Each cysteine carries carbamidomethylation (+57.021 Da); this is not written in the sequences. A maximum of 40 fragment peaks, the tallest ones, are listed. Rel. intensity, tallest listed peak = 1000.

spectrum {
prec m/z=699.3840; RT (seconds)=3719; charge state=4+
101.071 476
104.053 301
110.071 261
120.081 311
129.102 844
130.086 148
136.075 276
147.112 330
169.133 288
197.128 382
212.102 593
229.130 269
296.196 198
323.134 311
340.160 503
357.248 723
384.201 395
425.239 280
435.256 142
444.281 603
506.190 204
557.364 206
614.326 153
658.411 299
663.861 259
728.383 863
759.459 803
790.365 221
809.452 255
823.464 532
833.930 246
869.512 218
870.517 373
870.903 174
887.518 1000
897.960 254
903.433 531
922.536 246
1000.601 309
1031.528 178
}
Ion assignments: y1 147.112 | y3 357.248 | y4 444.281 | y5 557.364 | y6 658.411 | y7 759.459 | y8 887.518 | y9 1000.601 | b3 384.201 | b7 903.433 | b8 1031.528 | b10^2 614.326 | b11^2 663.861 | b12^2 728.383 | b14^2 833.930 | b15^2 897.960 | y1-18 129.102 | y1-17 130.086 | y8-18 869.512 | y8-18^2 435.256 | b2-18 229.130 | internal PV-28 169.133 | internal PV 197.128 | internal PN 212.102 | internal PVV 296.196 | internal PNQ 340.160 | internal PVVE 425.239 | imm Q 101.071 | imm H 110.071 | imm F 120.081 | imm Y 136.075
Likeliest peptide: VFHYENLKPVVEPNQIQTTISPLK, probability 0.99
Monoisotopic mass: 2793.5065 Da
Matched intensity: 83%
Species: Homo sapiens

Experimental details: The biological source of the sample is Homo sapiens. The sample: material: ejaculated spermatozoa. The proteins were cleaved with trypsin. Fragmentation technique: HCD.